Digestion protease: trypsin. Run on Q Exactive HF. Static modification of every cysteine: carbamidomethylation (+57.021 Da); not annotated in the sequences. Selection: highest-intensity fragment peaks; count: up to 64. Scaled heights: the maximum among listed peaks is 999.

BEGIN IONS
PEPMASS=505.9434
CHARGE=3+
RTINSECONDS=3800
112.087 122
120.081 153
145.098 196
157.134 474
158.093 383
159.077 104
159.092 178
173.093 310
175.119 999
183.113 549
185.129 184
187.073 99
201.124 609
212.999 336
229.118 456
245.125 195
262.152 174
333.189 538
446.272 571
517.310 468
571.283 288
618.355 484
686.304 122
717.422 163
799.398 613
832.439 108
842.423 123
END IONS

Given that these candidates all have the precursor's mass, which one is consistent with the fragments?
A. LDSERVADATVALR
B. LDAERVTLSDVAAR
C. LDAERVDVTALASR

Candidate C.

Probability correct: 0.99
Labelled peaks: {"112.087": "imm(R-17)", "145.098": "TA-28 internal", "157.134": "AL-28 internal", "158.093": "y1-17", "159.077": "AS internal", "173.093": "TA internal", "175.119": "y1", "185.129": "AL internal", "187.073": "DA internal", "201.124": "a2", "229.118": "b2", "245.125": "y2-17", "262.152": "y2", "333.189": "y3", "446.272": "y4", "517.310": "y5", "618.355": "y6", "717.422": "y7", "799.398": "b7"}